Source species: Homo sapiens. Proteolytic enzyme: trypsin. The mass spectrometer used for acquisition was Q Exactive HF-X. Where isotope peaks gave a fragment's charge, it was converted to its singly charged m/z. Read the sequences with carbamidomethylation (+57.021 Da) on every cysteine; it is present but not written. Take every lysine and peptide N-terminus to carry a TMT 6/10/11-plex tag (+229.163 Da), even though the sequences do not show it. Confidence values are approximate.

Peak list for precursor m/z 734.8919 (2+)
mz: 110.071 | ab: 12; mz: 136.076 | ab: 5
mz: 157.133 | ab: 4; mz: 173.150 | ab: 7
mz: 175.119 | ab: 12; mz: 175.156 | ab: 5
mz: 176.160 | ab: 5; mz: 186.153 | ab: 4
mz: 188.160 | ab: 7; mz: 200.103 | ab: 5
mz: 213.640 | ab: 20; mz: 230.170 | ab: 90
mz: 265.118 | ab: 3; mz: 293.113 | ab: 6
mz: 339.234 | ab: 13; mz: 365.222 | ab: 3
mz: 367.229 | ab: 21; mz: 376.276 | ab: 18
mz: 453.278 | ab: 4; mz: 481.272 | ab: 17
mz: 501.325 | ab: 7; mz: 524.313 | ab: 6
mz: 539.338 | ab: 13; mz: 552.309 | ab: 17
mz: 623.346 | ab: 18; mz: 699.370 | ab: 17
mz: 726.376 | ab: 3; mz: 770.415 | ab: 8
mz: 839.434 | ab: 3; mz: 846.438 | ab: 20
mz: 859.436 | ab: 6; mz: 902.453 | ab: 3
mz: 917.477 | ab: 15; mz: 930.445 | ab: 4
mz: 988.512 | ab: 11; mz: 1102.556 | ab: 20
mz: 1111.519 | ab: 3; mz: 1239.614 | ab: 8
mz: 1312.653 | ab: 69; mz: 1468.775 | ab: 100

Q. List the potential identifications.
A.
- HNAAFCYK - 99%

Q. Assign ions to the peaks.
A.
m/z 1468.775: p
m/z 230.170: cleaved tag
m/z 367.229: b1
m/z 846.438: y4
m/z 1102.556: y7
m/z 623.346: b4
m/z 376.276: y1
m/z 481.272: b2
m/z 699.370: y3
m/z 552.309: b3
m/z 917.477: y5
m/z 539.338: y2
m/z 339.234: a1
m/z 110.071: immonium H
m/z 988.512: y6
m/z 770.415: b5
m/z 524.313: a3
m/z 136.076: immonium Y
m/z 930.445: b6
m/z 453.278: a2
m/z 902.453: a6
m/z 726.376: p-NH3++

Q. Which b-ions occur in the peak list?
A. b1, b2, b3, b4, b5 and b6.

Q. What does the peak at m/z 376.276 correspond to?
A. m/z 376.276 is due to y1, that is, the last residue (K), charge 1+.